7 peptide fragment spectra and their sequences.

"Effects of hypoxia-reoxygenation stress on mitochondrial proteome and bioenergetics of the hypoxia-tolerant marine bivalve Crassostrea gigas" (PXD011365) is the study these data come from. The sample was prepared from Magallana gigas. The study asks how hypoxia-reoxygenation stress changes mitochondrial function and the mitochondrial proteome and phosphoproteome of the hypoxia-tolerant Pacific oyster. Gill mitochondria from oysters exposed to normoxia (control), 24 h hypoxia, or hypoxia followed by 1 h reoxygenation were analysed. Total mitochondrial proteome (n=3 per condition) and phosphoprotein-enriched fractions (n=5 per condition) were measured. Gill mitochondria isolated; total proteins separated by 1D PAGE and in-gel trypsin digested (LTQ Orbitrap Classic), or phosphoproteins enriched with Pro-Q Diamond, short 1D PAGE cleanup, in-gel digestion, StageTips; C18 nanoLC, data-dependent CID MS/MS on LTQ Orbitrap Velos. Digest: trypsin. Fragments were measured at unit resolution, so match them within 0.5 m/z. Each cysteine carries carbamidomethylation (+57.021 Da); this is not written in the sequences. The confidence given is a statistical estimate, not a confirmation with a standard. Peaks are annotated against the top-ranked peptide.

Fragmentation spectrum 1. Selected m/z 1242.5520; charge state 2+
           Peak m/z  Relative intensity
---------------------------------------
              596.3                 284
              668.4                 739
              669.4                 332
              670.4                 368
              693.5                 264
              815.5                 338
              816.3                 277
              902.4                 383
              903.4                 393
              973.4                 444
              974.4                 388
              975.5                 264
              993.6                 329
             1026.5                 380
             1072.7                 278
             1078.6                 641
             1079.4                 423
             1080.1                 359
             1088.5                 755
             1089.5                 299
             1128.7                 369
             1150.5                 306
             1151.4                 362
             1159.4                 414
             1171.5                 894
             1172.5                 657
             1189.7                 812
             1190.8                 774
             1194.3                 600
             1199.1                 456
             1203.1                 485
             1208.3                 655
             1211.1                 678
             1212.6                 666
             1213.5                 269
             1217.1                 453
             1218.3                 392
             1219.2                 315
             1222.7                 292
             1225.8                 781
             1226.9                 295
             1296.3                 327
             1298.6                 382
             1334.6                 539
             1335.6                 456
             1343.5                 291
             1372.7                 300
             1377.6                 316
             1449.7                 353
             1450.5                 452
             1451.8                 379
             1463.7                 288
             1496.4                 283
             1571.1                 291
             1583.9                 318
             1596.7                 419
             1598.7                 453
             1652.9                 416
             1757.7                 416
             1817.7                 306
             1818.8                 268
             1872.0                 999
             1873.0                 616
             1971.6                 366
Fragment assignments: [(668.4, "y6"), (815.5, "y7 +M[Oxidation]"), (902.4, "y8 +S"), (973.4, "y9 +A"), (1088.5, "y10 +D"), (1334.6, "y12 +VF"), (1449.7, "y13 +D"), (1596.7, "y14 +F"), (1078.6, "y18²⁺"), (1150.5, "b10"), (596.3, "b6-H2O"), (669.4, "y6 13C"), (1089.5, "y10 13C"), (1335.6, "y12 13C")]
What it could be: {"AGTVWVNCFDVFDASM[Oxidation]PFGGYK": "strong"}
Measured neutral mass: 2483.089 Da; Order taken from the database: A1-V4, W5-C8, V11-F12, P17-K22

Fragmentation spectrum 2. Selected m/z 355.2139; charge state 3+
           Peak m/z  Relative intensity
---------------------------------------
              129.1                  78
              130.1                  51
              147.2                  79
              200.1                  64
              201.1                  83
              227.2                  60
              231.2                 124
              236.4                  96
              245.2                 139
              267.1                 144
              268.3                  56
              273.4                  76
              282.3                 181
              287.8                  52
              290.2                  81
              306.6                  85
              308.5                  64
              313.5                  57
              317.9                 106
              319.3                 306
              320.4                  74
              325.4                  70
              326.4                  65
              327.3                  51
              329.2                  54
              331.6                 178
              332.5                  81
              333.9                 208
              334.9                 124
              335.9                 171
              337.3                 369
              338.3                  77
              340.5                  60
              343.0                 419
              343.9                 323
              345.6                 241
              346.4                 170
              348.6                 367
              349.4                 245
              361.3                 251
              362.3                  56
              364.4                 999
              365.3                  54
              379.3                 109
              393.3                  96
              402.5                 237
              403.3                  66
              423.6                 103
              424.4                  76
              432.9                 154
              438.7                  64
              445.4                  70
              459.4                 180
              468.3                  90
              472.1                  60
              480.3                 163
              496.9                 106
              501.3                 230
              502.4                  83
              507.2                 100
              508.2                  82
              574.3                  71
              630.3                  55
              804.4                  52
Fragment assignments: [(147.2, "y1 +K"), (402.5, "y4 +AAI"), (501.3, "y5 +V"), (364.4, "y7²⁺ +PE"), (432.9, "y8²⁺ +H"), (496.9, "y9²⁺ +K"), (200.1, "b2 +AK"), (337.3, "b3 +H"), (282.3, "b5²⁺ +PE"), (804.4, "b8 +VAA"), (459.4, "b9²⁺ +I"), (319.3, "b3-H2O"), (403.3, "y4 13C"), (502.4, "y5 13C")]
What it could be: {"AKHPEVAAIK": "very strong"}
Measured neutral mass: 1062.620 Da; Order taken from the database: P4-E5

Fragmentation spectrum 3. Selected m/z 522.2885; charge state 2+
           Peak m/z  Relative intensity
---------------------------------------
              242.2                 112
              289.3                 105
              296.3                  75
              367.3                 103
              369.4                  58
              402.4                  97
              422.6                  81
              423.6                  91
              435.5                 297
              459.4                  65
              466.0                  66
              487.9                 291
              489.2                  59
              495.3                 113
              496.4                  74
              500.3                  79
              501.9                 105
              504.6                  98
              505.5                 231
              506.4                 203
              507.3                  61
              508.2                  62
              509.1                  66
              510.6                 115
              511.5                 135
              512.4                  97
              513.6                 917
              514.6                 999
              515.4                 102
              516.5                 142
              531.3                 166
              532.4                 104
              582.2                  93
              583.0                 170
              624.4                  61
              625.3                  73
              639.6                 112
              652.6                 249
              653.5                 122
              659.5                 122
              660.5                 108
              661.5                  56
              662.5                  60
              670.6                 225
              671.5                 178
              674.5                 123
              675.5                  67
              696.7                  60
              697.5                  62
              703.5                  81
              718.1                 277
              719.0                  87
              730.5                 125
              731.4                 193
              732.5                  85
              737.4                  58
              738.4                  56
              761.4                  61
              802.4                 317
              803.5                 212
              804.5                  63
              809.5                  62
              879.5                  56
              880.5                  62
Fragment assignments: [(289.3, "y3 +AAK"), (402.4, "y4 +I"), (531.3, "y5 +E"), (659.5, "y6 +Q"), (730.5, "y7 +A"), (422.6, "y8²⁺ +I"), (296.3, "b3-H2O"), (367.3, "b4-H2O"), (495.3, "b5-H2O"), (624.4, "b6-H2O"), (625.3, "b6-NH3"), (737.4, "b7-H2O"), (809.5, "b8-NH3"), (879.5, "b9-H2O"), (880.5, "b9-NH3"), (513.6, "precursor-H2O²⁺")]
What it could be: {"EAIAQEIAAK": "very strong"}
Measured neutral mass: 1042.562 Da; Order taken from the database: E1-A2, A8-K10

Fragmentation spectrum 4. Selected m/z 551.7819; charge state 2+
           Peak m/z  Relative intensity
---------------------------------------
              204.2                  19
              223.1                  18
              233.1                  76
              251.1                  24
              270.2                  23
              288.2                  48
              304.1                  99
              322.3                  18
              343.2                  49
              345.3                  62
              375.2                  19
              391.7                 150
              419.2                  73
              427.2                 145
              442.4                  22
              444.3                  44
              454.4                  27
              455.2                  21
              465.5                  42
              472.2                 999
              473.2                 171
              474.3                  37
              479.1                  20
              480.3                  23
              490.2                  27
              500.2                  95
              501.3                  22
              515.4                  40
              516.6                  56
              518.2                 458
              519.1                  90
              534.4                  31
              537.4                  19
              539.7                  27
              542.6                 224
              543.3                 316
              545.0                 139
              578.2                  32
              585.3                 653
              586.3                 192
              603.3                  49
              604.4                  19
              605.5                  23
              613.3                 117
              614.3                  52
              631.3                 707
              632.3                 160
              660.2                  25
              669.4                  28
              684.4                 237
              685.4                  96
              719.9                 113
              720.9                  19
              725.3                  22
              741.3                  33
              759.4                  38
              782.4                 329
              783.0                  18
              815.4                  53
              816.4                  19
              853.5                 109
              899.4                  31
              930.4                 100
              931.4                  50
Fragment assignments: [(204.2, "y2 +GK"), (375.2, "y4 +GN"), (472.2, "y5 +P"), (585.3, "y6 +I"), (684.4, "y7 +V"), (815.4, "y8 +M"), (930.4, "y9 +D"), (288.2, "b3 +ATD"), (419.2, "b4 +M"), (518.2, "b5 +V"), (631.3, "b6 +I"), (899.4, "b9 +PGN"), (270.2, "b3-H2O"), (500.2, "b5-H2O"), (613.3, "b6-H2O"), (490.2, "a5"), (542.6, "precursor-H2O²⁺"), (473.2, "y5 13C"), (501.3, "b5-H2O 13C"), (519.1, "b5 13C"), (586.3, "y6 13C"), (614.3, "b6-H2O 13C"), (632.3, "b6 13C"), (685.4, "y7 13C"), (816.4, "y8 13C"), (931.4, "y9 13C")]
What it could be: {"ATDMVIPGNGK": "very strong"}
Measured neutral mass: 1101.549 Da; Order taken from the database: A1-T2, G8-N9, G10-K11

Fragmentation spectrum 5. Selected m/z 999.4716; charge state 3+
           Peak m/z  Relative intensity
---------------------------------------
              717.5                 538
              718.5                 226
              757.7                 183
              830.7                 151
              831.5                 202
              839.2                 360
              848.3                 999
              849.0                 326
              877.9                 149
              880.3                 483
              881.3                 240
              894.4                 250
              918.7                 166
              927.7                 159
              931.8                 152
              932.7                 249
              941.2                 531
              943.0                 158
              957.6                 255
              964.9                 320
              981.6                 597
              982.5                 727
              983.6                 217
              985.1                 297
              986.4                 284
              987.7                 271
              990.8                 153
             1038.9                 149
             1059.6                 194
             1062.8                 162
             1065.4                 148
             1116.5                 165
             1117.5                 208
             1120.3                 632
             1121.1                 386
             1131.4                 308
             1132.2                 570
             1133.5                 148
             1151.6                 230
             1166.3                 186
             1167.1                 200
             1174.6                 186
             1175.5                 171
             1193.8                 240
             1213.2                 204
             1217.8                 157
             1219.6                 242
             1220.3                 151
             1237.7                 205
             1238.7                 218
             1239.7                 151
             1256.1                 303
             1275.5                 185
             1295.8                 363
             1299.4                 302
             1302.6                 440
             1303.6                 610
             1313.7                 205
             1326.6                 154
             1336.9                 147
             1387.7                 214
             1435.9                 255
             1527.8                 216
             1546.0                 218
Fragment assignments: [(717.5, "y6"), (981.6, "y8 +TY"), (1237.7, "y11 +GQA"), (1336.9, "y12 +V"), (848.3, "y15²⁺ +PNF"), (941.2, "y17²⁺ +GE"), (1065.4, "y19²⁺ +TF"), (1116.5, "b9"), (1302.6, "b11 +GE"), (757.7, "b13²⁺ +PN"), (1238.7, "b22²⁺"), (1219.6, "y11-H2O"), (880.3, "y7 or b15²⁺"), (718.5, "y6 13C")]
What it could be: {"FVVYDEDTFGEPNFVGQATYPVTCLK": "strong"}
Measured neutral mass: 2995.393 Da; Order taken from the database: F1-D7, T8-F9, G10-E11, P12-N13, G16-A18, T19-Y20, P21-V22, T23-K26

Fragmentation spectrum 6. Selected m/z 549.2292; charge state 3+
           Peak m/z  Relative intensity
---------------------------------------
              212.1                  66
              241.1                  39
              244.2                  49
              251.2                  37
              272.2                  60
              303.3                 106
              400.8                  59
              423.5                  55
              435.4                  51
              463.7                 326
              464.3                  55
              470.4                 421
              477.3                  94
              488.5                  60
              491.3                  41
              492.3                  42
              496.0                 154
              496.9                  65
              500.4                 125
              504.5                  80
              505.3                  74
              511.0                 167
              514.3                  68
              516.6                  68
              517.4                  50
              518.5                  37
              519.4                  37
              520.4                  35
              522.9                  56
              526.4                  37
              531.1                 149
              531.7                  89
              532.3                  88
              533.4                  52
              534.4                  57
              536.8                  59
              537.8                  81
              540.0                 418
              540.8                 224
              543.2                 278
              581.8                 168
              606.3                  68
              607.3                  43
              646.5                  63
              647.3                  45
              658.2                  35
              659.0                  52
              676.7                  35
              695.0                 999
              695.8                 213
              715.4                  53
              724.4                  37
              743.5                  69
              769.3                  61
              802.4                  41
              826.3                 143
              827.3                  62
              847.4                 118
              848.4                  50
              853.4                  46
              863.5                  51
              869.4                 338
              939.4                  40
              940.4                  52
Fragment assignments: [(303.3, "y2 +KR"), (500.4, "y8²⁺"), (581.8, "y9²⁺ +Y"), (646.5, "y10²⁺ +E"), (695.0, "y11²⁺ +P"), (463.7, "y11³⁺"), (743.5, "y12²⁺ +P"), (496.0, "y12³⁺"), (543.2, "precursor-H2O³⁺")]
What it could be: {"CPPEYSGYNCDKR": "very strong"}
Measured neutral mass: 1644.666 Da; Order taken from the database: S6-D11, K12-R13

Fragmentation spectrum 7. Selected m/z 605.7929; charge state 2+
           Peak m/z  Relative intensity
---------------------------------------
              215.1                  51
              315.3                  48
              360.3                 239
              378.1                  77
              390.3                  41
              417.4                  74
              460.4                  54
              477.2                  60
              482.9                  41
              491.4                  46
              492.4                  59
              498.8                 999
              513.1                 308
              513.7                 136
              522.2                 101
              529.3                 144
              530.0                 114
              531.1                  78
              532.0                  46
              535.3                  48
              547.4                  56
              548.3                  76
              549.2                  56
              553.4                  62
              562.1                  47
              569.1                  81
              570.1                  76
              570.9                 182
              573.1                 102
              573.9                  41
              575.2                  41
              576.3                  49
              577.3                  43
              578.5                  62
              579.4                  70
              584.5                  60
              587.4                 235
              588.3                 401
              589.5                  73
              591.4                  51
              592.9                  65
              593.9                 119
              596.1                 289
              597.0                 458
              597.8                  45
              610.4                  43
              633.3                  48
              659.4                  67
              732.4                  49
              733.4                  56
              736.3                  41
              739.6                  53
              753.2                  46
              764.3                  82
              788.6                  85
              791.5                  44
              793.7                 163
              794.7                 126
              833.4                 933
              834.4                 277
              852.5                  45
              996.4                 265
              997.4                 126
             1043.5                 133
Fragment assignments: [(535.3, "y4"), (736.3, "y6 +SN"), (833.4, "y7 +P"), (996.4, "y8 +Y"), (498.8, "y8²⁺"), (215.1, "b2 +IT"), (378.1, "b3 +Y"), (791.5, "b7"), (360.3, "b3-H2O"), (659.4, "b6-NH3"), (597.0, "precursor-H2O²⁺"), (834.4, "y7 13C"), (997.4, "y8 13C")]
What it could be: {"ITYPSNDICK": "very strong"}
Measured neutral mass: 1209.571 Da; Order taken from the database: I1-T2, S5-N6, I8-K10